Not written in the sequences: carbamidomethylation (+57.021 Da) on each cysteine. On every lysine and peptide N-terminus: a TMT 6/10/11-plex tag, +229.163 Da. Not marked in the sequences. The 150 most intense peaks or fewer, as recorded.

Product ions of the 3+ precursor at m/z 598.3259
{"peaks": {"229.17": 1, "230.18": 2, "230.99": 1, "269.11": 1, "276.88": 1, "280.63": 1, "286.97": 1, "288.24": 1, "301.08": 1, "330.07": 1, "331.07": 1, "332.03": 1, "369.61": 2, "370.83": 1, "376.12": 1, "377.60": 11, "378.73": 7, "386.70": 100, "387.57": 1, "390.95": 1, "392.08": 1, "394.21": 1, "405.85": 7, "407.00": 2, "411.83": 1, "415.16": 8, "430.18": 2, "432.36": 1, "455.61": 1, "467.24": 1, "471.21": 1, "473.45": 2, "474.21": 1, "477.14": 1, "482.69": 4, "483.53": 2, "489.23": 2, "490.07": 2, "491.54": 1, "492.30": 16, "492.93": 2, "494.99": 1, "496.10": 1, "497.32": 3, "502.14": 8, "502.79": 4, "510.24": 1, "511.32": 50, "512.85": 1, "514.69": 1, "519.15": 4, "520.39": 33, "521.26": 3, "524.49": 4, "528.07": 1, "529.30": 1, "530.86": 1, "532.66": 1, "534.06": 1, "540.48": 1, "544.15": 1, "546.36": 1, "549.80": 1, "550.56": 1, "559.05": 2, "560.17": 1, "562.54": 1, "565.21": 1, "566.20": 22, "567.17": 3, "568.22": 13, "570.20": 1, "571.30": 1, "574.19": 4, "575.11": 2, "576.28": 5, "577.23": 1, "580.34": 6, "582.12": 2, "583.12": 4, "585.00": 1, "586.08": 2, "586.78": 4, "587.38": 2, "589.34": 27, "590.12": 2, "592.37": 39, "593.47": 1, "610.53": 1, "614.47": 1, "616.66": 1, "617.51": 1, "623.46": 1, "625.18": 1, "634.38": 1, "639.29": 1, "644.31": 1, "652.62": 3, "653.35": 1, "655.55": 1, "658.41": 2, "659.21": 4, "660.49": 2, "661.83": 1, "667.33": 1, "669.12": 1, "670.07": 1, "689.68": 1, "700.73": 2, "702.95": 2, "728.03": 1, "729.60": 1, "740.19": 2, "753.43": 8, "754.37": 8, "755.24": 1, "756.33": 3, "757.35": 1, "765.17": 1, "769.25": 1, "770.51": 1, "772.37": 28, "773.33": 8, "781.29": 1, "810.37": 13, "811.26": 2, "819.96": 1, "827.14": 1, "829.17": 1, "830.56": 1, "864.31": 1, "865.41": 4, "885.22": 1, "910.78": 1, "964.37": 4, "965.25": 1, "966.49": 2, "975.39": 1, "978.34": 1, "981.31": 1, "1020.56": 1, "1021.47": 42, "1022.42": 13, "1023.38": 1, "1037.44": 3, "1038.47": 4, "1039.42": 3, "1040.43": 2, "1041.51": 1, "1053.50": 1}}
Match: GPSGPQGPGGP(ox)P(ox)GP(ox)K (confidence 0.75)
Interpreted peaks:
- 489.23: y2 +P(ox)K
- 772.37: y5 +P(ox)P(ox)G
- 386.70: y5^2
- 415.16: y6^2 +G
- 492.30: y8^2 +PG
- 520.39: y9^2 +G
- 753.43: b6
- 810.37: b7 +G
- 405.85: b7^2
- 964.37: b9 +PG
- 482.69: b9^2
- 1021.47: b10 +G
- 511.32: b10^2
- 568.22: b11^2 +P(ox)
- 592.37: precursor-18^3
- 773.33: y5 13C
- 811.26: b7 13C
- 965.25: b9 13C
- 1022.42: b10 13C

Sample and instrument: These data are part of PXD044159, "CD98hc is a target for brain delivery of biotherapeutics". Sample species: Homo sapiens. The study engineers an Fc-based transport vehicle binding CD98hc (SLC3A2) to carry antibodies across the blood-brain barrier, and characterises its kinetics and biodistribution in knock-in mice and cynomolgus monkeys. These runs are TMT-multiplexed proteomics of isolated brain vessels (capillaries), likely used to profile membrane transporter targets such as CD98hc at the blood-brain barrier. The runs are two TMT sets, each split into 8 high-pH fractions. The protease here was trypsin. Data were collected with CID fragmentation on Orbitrap Fusion. MS2 resolution: low (0.5 m/z tolerance).